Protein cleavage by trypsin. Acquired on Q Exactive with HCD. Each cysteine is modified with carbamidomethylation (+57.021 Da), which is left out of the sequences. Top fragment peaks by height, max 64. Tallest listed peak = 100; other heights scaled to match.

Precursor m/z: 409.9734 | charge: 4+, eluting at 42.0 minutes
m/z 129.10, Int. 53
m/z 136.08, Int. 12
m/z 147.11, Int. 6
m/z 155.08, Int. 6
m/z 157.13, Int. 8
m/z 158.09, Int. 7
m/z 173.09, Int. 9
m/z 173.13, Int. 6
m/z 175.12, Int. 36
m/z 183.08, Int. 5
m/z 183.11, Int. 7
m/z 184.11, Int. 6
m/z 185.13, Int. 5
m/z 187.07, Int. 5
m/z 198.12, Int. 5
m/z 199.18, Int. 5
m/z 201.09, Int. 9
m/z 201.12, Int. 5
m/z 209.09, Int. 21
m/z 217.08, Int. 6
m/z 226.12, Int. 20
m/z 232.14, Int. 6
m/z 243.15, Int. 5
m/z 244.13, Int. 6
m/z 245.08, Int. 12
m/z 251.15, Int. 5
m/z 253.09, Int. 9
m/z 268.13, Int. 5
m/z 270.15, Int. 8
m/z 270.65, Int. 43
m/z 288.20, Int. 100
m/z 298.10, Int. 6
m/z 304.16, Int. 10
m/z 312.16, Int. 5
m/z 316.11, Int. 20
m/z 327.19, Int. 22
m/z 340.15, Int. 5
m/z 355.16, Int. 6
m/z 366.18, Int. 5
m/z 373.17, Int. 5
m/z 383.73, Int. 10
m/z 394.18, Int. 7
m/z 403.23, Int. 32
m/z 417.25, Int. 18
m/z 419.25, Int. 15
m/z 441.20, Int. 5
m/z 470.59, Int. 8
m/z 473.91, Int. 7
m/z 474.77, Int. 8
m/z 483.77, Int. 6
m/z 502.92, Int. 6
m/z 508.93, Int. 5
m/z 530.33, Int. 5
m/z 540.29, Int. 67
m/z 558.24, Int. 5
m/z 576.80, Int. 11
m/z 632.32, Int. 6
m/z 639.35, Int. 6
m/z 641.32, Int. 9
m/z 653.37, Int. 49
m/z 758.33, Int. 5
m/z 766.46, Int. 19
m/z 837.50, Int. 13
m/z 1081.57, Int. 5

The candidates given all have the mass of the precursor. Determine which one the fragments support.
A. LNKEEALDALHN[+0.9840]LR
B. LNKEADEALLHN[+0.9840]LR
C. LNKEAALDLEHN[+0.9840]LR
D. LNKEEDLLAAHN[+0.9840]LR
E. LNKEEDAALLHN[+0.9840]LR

Select B (LNKEADEALLHN[+0.9840]LR). The counts of b and y ions that match are 10 for A, 16 for B, 9 for C, 8 for D and 14 for E.

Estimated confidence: 99%
Identified fragments:
  288.20 y2
  540.29 y4
  653.37 y5
  270.65 y4 2+
  175.12 y1
  403.23 y3
  327.19 y5 2+
  316.11 internal EAD
  766.46 y6
  419.25 y7 2+
  837.50 y7
  245.08 internal DE
  576.80 y10 2+
  383.73 y6 2+
  253.09 internal HN[+0.9840]
  173.09 internal EA-CO
  201.09 internal EA
  641.32 y11 2+
  157.13 internal AL-CO
  474.77 y8-H2O 2+
  470.59 y12 3+
  158.09 y1-NH3
  217.08 internal DE-CO
  298.10 internal EAD-H2O
  483.77 y8 2+
  632.32 y11-H2O 2+
  366.18 internal LHN[+0.9840]
  185.13 internal AL
  183.08 internal EA-H2O
  1081.57 y9
  187.07 internal AD
  243.15 internal NK
  251.15 internal LH